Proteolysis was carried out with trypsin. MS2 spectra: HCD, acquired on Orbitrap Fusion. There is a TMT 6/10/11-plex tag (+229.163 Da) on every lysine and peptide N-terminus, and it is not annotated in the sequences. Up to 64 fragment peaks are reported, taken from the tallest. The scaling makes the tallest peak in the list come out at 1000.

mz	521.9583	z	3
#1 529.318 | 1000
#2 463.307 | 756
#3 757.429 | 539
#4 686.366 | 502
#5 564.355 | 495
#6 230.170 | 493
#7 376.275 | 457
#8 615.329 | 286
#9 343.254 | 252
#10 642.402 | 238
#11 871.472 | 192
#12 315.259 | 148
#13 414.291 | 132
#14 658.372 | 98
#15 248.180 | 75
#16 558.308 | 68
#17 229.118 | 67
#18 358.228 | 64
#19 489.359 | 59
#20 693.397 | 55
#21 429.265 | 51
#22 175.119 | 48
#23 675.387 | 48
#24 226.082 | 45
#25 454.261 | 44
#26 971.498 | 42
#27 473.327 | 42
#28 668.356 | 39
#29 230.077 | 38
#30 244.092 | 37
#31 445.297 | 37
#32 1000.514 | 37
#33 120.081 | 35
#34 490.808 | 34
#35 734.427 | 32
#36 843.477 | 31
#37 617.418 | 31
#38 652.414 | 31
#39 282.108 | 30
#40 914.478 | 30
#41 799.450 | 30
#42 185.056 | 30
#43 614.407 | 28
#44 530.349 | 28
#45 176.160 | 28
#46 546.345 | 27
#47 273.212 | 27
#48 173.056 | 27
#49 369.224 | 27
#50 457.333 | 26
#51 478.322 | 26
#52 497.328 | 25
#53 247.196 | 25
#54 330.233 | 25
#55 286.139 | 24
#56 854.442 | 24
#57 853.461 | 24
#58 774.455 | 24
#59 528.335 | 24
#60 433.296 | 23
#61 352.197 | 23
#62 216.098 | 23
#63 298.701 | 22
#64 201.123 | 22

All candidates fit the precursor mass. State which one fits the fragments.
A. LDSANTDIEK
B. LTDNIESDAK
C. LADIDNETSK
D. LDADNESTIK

Result: C, LADIDNETSK. Match counts for b and y ions: 2 for A, 2 for B, 11 for C and 4 for D.

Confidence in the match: secure, 99%
Annotated peaks: 201.123: int(DI-CO), 216.098: int(NE-CO), 226.082: int(NE-H2O), 229.118: int(DI), 230.077: int(DN), 230.170: cleaved tag, 244.092: int(NE), 315.259: a1, 343.254: b1, 376.275: y1, 414.291: b2, 445.297: y2-H2O, 463.307: y2, 529.318: b3, 546.345: y3-H2O, 564.355: y3, 614.407: a4, 642.402: b4, 675.387: y4-H2O, 693.397: y4, 757.429: b5, 843.477: a6, 853.461: b6-H2O, 854.442: b6-NH3, 871.472: b6, 1000.514: b7